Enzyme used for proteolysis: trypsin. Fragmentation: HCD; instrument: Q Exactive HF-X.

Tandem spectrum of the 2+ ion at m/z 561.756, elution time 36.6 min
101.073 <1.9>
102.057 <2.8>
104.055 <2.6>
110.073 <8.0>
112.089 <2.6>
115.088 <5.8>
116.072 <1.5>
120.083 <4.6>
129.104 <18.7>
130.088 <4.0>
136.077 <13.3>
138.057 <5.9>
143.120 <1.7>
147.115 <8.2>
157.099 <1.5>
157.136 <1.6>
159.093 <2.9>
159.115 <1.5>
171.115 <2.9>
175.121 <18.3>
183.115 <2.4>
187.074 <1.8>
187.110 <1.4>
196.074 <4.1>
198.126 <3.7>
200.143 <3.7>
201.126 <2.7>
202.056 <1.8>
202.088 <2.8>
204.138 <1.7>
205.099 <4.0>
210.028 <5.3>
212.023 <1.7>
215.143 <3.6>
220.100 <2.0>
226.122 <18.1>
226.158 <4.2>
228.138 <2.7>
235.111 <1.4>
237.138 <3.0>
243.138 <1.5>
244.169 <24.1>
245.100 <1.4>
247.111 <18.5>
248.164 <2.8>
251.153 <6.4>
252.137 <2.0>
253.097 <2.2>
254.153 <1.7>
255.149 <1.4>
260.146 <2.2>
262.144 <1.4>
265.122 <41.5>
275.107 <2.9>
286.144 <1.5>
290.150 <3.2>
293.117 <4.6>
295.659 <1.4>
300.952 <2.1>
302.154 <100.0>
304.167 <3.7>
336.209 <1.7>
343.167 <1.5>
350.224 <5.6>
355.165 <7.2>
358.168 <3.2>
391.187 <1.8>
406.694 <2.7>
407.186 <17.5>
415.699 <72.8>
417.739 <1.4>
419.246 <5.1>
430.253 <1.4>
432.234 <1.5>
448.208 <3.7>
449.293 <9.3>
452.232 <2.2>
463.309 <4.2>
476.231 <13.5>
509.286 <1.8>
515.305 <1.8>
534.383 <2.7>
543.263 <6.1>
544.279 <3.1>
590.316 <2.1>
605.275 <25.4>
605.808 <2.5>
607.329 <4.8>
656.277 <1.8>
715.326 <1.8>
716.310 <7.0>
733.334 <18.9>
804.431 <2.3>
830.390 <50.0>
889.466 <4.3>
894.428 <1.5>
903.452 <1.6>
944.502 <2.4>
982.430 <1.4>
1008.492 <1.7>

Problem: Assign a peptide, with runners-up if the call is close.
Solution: EYPQEWDR [secure, 99%]

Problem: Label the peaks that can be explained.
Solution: immonium Q = 101.073 | a1 = 102.057 | immonium R-NH3 = 112.089 | immonium Y = 136.077 | immonium W = 159.093 | y1 = 175.121 | int PQ-CO = 198.126 | int PQ = 226.122 | a2 = 265.122 | b2-H2O = 275.107 | y2 = 290.150 | b2 = 293.117 | int PQE = 355.165 | y5-H2O++ = 358.168 | y6-H2O++ = 406.694 | y6-NH3++ = 407.186 | y6++ = 415.699 | y3 = 476.231 | y4 = 605.275 | int PQEWD = 656.277 | y5-H2O = 715.326 | y5-NH3 = 716.310 | y5 = 733.334 | y6 = 830.390

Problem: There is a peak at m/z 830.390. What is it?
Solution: m/z 830.390 represents y6, namely the last 6 residues (PQEWDR), charge 1+.

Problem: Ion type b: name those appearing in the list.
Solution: b2.

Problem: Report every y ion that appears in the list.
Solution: y1, y2, y3, y4, y5 and y6.